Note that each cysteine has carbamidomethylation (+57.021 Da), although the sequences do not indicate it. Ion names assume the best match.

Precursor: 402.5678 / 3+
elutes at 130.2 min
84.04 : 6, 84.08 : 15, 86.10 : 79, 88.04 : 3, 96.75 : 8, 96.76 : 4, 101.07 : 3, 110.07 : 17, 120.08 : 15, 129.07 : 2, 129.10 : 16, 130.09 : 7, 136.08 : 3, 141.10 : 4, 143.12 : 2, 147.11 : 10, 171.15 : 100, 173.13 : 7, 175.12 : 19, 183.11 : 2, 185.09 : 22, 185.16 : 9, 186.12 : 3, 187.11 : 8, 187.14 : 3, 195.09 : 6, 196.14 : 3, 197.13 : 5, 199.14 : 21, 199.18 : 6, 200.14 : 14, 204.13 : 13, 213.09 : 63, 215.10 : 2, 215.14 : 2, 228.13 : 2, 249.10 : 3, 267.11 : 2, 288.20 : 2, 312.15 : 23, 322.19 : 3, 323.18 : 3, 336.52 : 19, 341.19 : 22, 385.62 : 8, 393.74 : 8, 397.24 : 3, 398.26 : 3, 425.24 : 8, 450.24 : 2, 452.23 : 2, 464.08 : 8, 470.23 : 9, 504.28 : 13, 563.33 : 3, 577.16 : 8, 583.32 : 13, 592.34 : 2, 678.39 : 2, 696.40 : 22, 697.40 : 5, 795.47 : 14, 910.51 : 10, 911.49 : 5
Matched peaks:
- 147.11: y1 +K
- 204.13: y2 +G
- 341.19: y3 +H
- 470.23: y4 +E
- 583.32: y5 +L
- 696.40: y6 +L
- 795.47: y7 +V
- 910.51: y8 +D
- 504.28: y9^2 +P
- 336.52: y9^3
- 199.14: b2 +VV
- 129.10: y1-H2O
- 130.09: y1-NH3
- 186.12: y2-H2O
- 187.11: y2-NH3
- 323.18: y3-H2O
- 452.23: y4-H2O
- 678.39: y6-H2O
- 171.15: a2
- 185.09: internal PD-CO
- 195.09: internal HG
- 197.13: internal VP
- 213.09: internal PD
- 215.10: internal DV
- 249.10: internal EH-H2O
- 267.11: internal EH
- 312.15: internal VPD
- 425.24: internal PDVL
- 84.04: imm E-H2O
- 84.08: imm K-NH3
- 86.10: imm L/I
- 88.04: imm D
- 110.07: imm H
Match: VVPDVLLEHGK (confidence 99%)
Matched intensity: 77% | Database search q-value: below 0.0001 | Source protein: Citrate synthase (TRIADDRAFT_54073, B3RR13) | Position in protein: 400-410 | Neutral mass: 1204.682 Da

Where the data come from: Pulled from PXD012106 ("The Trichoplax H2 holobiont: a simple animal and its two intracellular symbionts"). Species sampled: Trichoplax sp. H2. Recorded for this sample: material: whole animals. Proteolysis was carried out with trypsin. Spectra were acquired by HCD fragmentation; the instrument was Q Exactive.